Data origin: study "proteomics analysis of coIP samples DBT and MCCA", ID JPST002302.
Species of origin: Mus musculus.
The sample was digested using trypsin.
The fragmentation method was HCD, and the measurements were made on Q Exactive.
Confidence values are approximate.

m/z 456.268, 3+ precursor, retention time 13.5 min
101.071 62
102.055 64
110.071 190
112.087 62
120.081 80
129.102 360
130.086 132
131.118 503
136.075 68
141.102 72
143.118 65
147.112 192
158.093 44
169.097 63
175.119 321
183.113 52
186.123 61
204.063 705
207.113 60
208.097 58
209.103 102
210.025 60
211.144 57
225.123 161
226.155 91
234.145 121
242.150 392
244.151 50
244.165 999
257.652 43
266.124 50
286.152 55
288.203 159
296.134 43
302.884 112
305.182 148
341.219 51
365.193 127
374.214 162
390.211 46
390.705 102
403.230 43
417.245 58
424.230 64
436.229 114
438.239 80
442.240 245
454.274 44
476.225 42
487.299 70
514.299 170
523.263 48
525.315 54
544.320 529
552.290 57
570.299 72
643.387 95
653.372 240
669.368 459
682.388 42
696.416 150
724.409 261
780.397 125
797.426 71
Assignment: RPTVAAGAVGLAQR - 0.99
PTMs: none; Molecular formula: C58H103N21O17; Calculated monoisotopic mass: 1365.7841 Da; Backbone bonds with an ion: 8 of 13; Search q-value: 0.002; Protein's organism: Mus musculus; Neutral mass: 1365.782 Da
Identified fragments:
101.071 62 Imm-Q
102.055 64 ?
110.071 190 ?
112.087 62 Imm-R-17
120.081 80 ?
129.102 360 ?
130.086 132 ?
131.118 503 ?
136.075 68 ?
141.102 72 ?
143.118 65 ?
147.112 192 ?
158.093 44 y1-17
169.097 63 ?
175.119 321 y1
183.113 52 ?
186.123 61 ?
204.063 705 ?
207.113 60 ?
208.097 58 ?
209.103 102 ?
210.025 60 ?
211.144 57 ?
225.123 161 ?
226.155 91 ?
234.145 121 ?
242.150 392 int VAA
244.151 50 y4(2+)
244.165 999 ?
257.652 43 ?
266.124 50 ?
286.152 55 y2-17
288.203 159 ?
296.134 43 ?
302.884 112 ?
305.182 148 ?
341.219 51 int AVGL
365.193 127 ?
374.214 162 y3
390.211 46 ?
390.705 102 ?
403.230 43 ?
417.245 58 ?
424.230 64 ?
436.229 114 ?
438.239 80 ?
442.240 245 ?
454.274 44 b4
476.225 42 ?
487.299 70 y4
514.299 170 ?
523.263 48 ?
525.315 54 b5
544.320 529 y5
552.290 57 ?
570.299 72 ?
643.387 95 y6
653.372 240 b7
669.368 459 ?
682.388 42 ?
696.416 150 a8
724.409 261 b8
780.397 125 ?
797.426 71 ?